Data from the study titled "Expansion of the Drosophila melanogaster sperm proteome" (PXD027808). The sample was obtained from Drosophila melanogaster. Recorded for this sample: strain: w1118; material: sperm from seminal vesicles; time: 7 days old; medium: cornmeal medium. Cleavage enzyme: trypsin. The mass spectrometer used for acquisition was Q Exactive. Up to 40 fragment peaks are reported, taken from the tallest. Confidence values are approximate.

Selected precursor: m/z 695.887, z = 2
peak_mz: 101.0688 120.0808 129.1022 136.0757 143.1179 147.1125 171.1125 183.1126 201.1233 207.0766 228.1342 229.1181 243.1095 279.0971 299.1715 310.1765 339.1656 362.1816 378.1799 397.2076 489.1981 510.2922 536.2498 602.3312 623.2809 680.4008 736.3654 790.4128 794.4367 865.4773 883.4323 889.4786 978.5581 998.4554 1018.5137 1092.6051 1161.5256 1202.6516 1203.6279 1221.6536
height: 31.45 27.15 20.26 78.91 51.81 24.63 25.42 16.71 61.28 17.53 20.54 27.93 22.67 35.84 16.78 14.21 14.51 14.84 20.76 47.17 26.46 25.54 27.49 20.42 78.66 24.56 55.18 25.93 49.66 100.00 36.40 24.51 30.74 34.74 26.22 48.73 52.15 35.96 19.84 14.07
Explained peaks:
129.10	y1-H2O
136.08	imm(Y)
143.12	a2
147.11	y1
171.11	b2
183.11	internal LS-H2O
201.12	internal LS
228.13	internal VQ
243.11	internal QN
299.17	b3
310.18	y2
397.21	y3
510.29	y4
680.40	y6
794.44	y7
865.48	y8
978.56	y9
1092.61	y10
1202.65	y11-H2O
1203.63	y11-NH3
ID: AVQNLANGLLSYK
Assignment confidence: 0.99
Other candidates: none
PTMs: none; Chemical formula: C62H103N17O19; Calculated monoisotopic mass: 1389.7616 Da; Matched intensity: 55%; Bond coverage: 10 of 12; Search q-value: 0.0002; Organism: Drosophila melanogaster; Order not shown by the fragments: A1-V2, G8-L9
Further peaks fit a co-eluting peptide: EVYDFLSSAC(+57.02)AK (2+), giving b2 229.12, y3 378.18, y5 536.25, y6 623.28, y7 736.37, y8 883.43, y9 998.46, y10 1161.53